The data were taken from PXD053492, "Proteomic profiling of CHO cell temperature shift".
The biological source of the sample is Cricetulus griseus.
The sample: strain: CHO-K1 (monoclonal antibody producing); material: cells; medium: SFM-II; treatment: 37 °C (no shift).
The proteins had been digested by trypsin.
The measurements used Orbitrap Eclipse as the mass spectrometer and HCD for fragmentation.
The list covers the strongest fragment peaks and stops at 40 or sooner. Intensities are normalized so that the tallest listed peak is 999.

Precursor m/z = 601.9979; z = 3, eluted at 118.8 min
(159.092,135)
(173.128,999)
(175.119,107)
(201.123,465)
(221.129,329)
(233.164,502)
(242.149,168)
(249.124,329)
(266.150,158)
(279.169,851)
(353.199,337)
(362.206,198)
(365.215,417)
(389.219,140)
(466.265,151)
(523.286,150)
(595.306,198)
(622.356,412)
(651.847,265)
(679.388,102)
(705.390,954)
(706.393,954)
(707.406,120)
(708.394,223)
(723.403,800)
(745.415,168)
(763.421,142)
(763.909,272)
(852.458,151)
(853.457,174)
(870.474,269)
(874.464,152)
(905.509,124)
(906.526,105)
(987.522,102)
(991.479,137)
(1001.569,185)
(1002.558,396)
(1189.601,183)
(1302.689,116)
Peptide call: FLQLLSDLEELEAKR
Reliability: 0.90
Next best: nothing close
Chemical formula: C81H134N20O26
Calculated monoisotopic mass: 1802.9778 Da
Error: -3.3 ppm
Matched intensity: 20%
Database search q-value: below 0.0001
Fragment annotation:
(159.092,135) <n/a>
(173.128,999) <n/a>
(175.119,107) <y1>
(201.123,465) <n/a>
(221.129,329) <n/a>
(233.164,502) <a2>
(242.149,168) <n/a>
(249.124,329) <n/a>
(266.150,158) <n/a>
(279.169,851) <n/a>
(353.199,337) <n/a>
(362.206,198) <n/a>
(365.215,417) <n/a>
(389.219,140) <b3>
(466.265,151) <n/a>
(523.286,150) <n/a>
(595.306,198) <y10++>
(622.356,412) <n/a>
(651.847,265) <y11++>
(679.388,102) <n/a>
(705.390,954) <n/a>
(706.393,954) <n/a>
(707.406,120) <n/a>
(708.394,223) <y12++>
(723.403,800) <n/a>
(745.415,168) <y6>
(763.421,142) <y13-H2O++>
(763.909,272) <y13-NH3++>
(852.458,151) <n/a>
(853.457,174) <n/a>
(870.474,269) <n/a>
(874.464,152) <y7>
(905.509,124) <n/a>
(906.526,105) <n/a>
(987.522,102) <n/a>
(991.479,137) <n/a>
(1001.569,185) <n/a>
(1002.558,396) <n/a>
(1189.601,183) <y10>
(1302.689,116) <y11>